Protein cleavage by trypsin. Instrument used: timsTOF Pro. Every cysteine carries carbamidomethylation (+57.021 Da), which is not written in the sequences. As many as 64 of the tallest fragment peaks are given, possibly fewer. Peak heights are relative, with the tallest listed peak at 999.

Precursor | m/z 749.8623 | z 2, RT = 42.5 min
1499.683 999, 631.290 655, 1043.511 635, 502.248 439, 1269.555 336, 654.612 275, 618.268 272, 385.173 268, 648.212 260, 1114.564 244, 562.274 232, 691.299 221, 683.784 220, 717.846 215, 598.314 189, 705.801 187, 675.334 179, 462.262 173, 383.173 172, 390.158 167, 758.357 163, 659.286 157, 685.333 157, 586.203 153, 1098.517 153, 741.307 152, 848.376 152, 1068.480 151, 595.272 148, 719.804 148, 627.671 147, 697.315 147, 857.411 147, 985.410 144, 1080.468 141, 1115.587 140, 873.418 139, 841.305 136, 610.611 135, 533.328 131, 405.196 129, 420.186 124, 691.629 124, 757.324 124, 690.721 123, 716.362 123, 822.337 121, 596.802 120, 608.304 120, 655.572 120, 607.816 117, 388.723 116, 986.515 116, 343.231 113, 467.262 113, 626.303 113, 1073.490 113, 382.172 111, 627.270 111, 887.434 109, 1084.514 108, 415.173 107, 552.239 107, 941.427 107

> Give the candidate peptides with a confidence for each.
SPEAAGLELEPEEK
Posterior probability: 99%

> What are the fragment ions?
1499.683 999 [unassigned], 631.290 655 [y5], 1043.511 635 [y9], 502.248 439 [y4], 1269.555 336 [unassigned], 654.612 275 [unassigned], 618.268 272 [unassigned], 385.173 268 [b4], 648.212 260 [unassigned], 1114.564 244 [y10], 562.274 232 [unassigned], 691.299 221 [unassigned], 683.784 220 [unassigned], 717.846 215 [unassigned], 598.314 189 [a7], 705.801 187 [unassigned], 675.334 179 [unassigned], 462.262 173 [unassigned], 383.173 172 [unassigned], 390.158 167 [unassigned], 758.357 163 [unassigned], 659.286 157 [unassigned], 685.333 157 [unassigned], 586.203 153 [unassigned], 1098.517 153 [unassigned], 741.307 152 [unassigned], 848.376 152 [unassigned], 1068.480 151 [unassigned], 595.272 148 [unassigned], 719.804 148 [unassigned], 627.671 147 [unassigned], 697.315 147 [unassigned], 857.411 147 [unassigned], 985.410 144 [unassigned], 1080.468 141 [unassigned], 1115.587 140 [unassigned], 873.418 139 [y7], 841.305 136 [unassigned], 610.611 135 [unassigned], 533.328 131 [unassigned], 405.196 129 [y3], 420.186 124 [unassigned], 691.629 124 [unassigned], 757.324 124 [unassigned], 690.721 123 [unassigned], 716.362 123 [unassigned], 822.337 121 [unassigned], 596.802 120 [unassigned], 608.304 120 [b7-H2O], 655.572 120 [unassigned], 607.816 117 [unassigned], 388.723 116 [unassigned], 986.515 116 [y8], 343.231 113 [unassigned], 467.262 113 [unassigned], 626.303 113 [b7], 1073.490 113 [unassigned], 382.172 111 [unassigned], 627.270 111 [unassigned], 887.434 109 [unassigned], 1084.514 108 [unassigned], 415.173 107 [unassigned], 552.239 107 [unassigned], 941.427 107 [unassigned]